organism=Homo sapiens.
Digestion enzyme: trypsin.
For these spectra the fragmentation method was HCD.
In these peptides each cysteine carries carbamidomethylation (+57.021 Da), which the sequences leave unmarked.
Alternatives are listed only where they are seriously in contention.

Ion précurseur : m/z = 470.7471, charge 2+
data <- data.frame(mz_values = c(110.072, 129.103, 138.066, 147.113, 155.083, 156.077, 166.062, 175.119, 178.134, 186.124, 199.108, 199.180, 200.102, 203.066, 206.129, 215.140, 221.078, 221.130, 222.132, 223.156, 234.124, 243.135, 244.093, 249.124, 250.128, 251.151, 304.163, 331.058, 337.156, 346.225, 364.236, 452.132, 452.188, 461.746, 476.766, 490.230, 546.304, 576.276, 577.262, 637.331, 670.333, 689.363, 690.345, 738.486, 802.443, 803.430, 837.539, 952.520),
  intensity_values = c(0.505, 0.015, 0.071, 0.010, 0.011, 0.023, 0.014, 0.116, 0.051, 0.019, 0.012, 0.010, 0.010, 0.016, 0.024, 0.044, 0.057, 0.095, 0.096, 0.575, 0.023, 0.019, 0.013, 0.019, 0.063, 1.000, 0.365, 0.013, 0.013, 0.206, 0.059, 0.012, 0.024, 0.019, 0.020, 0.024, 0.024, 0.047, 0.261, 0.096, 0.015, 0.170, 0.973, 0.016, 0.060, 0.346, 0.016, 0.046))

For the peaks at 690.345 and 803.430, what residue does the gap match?
Gap 113.085: leucine or isoleucine (L/I), residue mass 113.084.

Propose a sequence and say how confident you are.
* HLLSGQ[Deamidated]ER (prob. 99%)

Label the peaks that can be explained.
110.072 [immonium H], 175.119 [y1], 223.156 [a2], 251.151 [b2], 304.163 [y2], 346.225 [b3-H2O], 364.236 [b3], 461.746 [parent-H2O²⁺], 490.230 [y4], 577.262 [y5], 637.331 [b6], 690.345 [y6], 803.430 [y7]

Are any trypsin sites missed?
Zero.